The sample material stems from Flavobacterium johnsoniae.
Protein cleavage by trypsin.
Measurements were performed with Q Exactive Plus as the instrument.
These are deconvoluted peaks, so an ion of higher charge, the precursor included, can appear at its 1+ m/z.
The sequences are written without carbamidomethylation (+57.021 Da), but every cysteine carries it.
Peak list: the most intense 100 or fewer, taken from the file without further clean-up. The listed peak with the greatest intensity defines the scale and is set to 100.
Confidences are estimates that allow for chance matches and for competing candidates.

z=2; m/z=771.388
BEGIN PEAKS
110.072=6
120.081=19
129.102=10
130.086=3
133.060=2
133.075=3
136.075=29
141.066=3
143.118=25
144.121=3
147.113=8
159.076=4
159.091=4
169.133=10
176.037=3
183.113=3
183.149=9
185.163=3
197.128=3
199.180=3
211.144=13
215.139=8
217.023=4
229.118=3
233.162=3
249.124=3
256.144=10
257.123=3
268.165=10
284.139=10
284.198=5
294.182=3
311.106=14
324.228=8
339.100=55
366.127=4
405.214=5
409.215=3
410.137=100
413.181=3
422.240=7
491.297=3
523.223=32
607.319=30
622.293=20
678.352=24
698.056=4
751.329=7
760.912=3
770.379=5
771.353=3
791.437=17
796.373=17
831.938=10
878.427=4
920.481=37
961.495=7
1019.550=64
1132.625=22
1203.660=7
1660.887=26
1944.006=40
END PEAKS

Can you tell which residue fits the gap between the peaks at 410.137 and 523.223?
The difference is 113.086, which corresponds to leucine or isoleucine (L/I), residue mass 113.084.

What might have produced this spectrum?
(+27.99)-M(+15.99)YAIVEIAGQQFK
Reliability: probable, 90%

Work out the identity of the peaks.
120.081 (imm F), 129.102 (y1-H2O), 130.086 (y1-NH3), 136.075 (imm Y), 147.113 (y1), 176.037 (b1), 229.118 (VE internal), 257.123 (QQ internal), 284.198 (AIV internal), 294.182 (y2), 311.106 (a2), 339.100 (b2), 405.214 (y3-NH3), 410.137 (b3), 422.240 (y3), 523.223 (b4), 607.319 (y5), 622.293 (b5), 678.352 (y6), 751.329 (b6), 791.437 (y7), 920.481 (y8), 1019.550 (y9), 1132.625 (y10), 1203.660 (y11)

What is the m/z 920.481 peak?
Identity of m/z 920.481: y8 - the last 8 residues (EIAGQQFK), charge 1+.

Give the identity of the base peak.
mz=410.137; ion=b3; description=the first 3 residues (MYA), charge 1+